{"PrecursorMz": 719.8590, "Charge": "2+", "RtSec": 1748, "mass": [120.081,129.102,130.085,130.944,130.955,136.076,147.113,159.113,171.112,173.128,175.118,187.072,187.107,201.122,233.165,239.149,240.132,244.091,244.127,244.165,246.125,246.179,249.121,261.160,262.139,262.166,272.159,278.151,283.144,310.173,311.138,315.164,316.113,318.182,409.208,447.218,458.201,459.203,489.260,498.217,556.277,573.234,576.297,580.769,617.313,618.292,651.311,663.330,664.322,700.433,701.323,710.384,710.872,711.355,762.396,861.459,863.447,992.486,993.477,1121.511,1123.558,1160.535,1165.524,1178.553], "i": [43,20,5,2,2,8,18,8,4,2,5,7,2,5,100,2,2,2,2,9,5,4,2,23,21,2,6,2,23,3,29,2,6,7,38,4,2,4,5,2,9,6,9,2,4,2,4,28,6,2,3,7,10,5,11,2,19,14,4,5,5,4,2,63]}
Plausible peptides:
* FIGEETVSSGGEVK (0.99)
Formula: C62H99N15O24
Explained intensity: 65%
Bond coverage: 10 of 13
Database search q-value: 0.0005
Species: Psylliodes chrysocephalus
Measured neutral mass: 1437.703 Da
Peaks accounted for: 147.113 -> y1, 246.179 -> y2, 489.260 -> y5, 576.297 -> y6, 663.330 -> y7, 762.396 -> y8, 863.447 -> y9, 992.486 -> y10, 1121.511 -> y11, 1178.553 -> y12, 261.160 -> b2, 318.182 -> b3, 447.218 -> b4, 129.102 -> y1-H2O, 130.085 -> y1-NH3, 1160.535 -> y12-H2O, 580.769 -> y12-H2O++, 233.165 -> a2, 711.355 -> precursor-NH3++, 159.113 -> int. VS-CO, 171.112 -> int. IG, 173.128 -> int. TV-CO, 187.072 -> int. GE, 187.107 -> int. VS, 201.122 -> int. TV, 244.091 -> int. GGE, 316.113 -> int. GEE, 459.203 -> int. EETV, 120.081 -> immonium F

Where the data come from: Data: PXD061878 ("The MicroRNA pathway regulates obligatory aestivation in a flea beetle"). Source organism: Psylliodes chrysocephalus. Experimental condition: material: whole body, adult females (pool of 4). Cleaved with trypsin. Instrument = Q Exactive; fragmentation = HCD.